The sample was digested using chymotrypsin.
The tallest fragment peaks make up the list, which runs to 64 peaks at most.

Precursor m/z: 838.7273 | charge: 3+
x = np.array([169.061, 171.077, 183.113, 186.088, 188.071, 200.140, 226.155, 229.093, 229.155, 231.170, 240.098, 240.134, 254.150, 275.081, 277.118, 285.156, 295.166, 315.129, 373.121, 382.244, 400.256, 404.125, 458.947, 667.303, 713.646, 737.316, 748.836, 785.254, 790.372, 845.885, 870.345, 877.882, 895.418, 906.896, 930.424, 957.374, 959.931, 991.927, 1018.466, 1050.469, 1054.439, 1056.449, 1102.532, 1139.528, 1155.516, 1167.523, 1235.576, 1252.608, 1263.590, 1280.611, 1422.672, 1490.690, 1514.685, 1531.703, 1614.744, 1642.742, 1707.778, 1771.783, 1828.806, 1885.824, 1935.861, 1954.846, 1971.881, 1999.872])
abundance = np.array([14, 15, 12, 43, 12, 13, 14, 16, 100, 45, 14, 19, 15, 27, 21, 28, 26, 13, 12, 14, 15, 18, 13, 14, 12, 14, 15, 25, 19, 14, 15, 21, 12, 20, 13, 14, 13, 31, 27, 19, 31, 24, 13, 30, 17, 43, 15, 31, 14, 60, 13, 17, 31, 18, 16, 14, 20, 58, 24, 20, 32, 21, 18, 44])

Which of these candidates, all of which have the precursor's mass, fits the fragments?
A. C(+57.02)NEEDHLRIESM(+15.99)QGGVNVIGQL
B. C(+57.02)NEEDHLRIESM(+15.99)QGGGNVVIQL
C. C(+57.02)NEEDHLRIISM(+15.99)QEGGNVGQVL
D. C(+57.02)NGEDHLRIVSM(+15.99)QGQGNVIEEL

C (C(+57.02)NEEDHLRIISM(+15.99)QEGGNVGQVL).

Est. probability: 99%
Fragment ions: 229.093 int. GGN; 231.170 y2; 275.081 b2; 285.156 int. VGQ; 315.129 int. QEG; 404.125 b3; 748.836 b12-H2O²⁺; 785.254 b6; 877.882 b14-NH3²⁺; 991.927 b17-NH3²⁺; 1054.439 b8; 1139.528 a9; 1167.523 b9; 1252.608 a10; 1263.590 b10-NH3; 1280.611 b10; 1514.685 b12; 1614.744 a13; 1642.742 b13; 1707.778 b14-CH4SO; 1771.783 b14; 1828.806 b15; 1885.824 b16; 1935.861 b17-CH4SO; 1971.881 a17; 1999.872 b17